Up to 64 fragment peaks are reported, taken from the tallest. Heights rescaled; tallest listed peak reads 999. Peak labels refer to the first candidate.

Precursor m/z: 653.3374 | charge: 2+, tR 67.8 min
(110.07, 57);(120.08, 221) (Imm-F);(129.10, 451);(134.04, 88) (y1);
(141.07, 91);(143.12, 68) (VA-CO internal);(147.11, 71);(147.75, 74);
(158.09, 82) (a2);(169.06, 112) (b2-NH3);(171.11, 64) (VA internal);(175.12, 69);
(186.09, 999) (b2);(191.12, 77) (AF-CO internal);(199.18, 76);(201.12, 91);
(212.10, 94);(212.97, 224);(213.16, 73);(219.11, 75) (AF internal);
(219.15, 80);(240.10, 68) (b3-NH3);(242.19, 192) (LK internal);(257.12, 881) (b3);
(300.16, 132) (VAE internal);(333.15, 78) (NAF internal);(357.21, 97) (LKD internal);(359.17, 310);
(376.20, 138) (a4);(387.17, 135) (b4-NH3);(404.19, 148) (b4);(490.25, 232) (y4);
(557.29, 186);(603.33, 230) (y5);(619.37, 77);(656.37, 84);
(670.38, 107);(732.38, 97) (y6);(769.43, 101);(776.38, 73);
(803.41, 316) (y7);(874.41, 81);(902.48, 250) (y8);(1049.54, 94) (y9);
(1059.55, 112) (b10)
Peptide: ANAFVAELKDLD
Assignment confidence: 99%
Modified residues: none | Intensity explained: 67% | Bond coverage: 9 of 11 | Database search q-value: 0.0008 | Protein match: Malate dehydrogenase, mitochondrial (MDH2, Q32LG3) | Organism: Bos taurus | Order not fixed by the main ion series: A1-N2, K9-D10

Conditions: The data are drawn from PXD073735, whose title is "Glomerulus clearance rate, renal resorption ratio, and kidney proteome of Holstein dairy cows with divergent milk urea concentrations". The sample was prepared from Bos taurus. Sample conditions: strain: German Holstein; material: kidney cortex and medulla; medium: total mixed ration, 15% crude protein. Proteins were subjected to digestion with trypsin. Acquisition instrument: Q Exactive HF.